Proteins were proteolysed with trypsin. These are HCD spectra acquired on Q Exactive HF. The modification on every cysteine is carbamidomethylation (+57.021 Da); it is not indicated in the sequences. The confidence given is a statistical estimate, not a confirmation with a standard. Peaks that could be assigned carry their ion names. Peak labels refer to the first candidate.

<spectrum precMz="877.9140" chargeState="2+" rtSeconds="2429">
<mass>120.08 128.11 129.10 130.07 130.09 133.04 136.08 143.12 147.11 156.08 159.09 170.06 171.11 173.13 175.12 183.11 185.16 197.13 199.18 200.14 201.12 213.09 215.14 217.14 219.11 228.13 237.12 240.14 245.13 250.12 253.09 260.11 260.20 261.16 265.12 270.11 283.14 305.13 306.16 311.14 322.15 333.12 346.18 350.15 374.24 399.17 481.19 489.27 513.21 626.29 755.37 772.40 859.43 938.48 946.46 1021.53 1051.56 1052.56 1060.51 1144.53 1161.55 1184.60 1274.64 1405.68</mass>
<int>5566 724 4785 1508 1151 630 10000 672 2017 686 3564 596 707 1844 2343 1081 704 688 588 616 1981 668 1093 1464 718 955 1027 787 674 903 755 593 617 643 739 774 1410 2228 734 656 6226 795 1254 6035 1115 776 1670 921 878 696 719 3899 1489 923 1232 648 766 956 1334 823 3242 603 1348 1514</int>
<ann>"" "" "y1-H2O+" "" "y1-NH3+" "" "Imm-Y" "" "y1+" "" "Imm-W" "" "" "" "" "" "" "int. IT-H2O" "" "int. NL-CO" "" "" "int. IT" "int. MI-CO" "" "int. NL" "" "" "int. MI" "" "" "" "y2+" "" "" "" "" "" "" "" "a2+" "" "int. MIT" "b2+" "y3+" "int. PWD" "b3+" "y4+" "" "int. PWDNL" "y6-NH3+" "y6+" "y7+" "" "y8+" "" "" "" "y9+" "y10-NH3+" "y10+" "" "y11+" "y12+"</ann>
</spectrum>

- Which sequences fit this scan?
  1) WYMITNSSPWDNLK (99%)